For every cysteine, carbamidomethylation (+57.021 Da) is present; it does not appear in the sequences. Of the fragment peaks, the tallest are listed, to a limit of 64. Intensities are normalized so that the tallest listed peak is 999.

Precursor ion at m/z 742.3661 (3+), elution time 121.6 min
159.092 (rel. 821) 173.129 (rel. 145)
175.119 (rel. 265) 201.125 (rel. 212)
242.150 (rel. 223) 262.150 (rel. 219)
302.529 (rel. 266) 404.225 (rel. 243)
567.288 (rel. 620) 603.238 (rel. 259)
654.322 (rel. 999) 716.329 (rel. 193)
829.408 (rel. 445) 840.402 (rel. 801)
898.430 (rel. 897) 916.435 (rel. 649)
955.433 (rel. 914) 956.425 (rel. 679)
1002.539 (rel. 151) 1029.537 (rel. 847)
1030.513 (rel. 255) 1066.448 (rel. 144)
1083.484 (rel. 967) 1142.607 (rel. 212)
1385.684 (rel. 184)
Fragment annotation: 159.092: W immonium; 173.129: internal IS-CO; 175.119: y1; 201.125: internal IS; 242.150: internal LQ; 262.150: y2; 404.225: y4; 567.288: y5; 603.238: b5; 654.322: y6; 716.329: b6; 829.408: b7; 840.402: y7; 898.430: b8-H2O; 916.435: b8; 955.433: y8; 1029.537: b9; 1066.448: y9-NH3; 1083.484: y9; 1142.607: b10; 1385.684: b12
Leading candidate: TDRDDLISLLQDWSYAASR
Estimated confidence: 0.99
Modifications: none
Chemical formula: C96H149N27O34
Monoisotopic mass: 2224.0760 Da
Precursor mass error: +0.2 ppm
Bond coverage: 13 of 18
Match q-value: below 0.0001
Neutral mass: 2224.076 Da
Order not shown by the fragments: T1-D5

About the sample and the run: Origin (species): Microbacterium sp. The sample: strain: HG3. For digestion, trypsin was used. The peptides were measured on Q Exactive HF.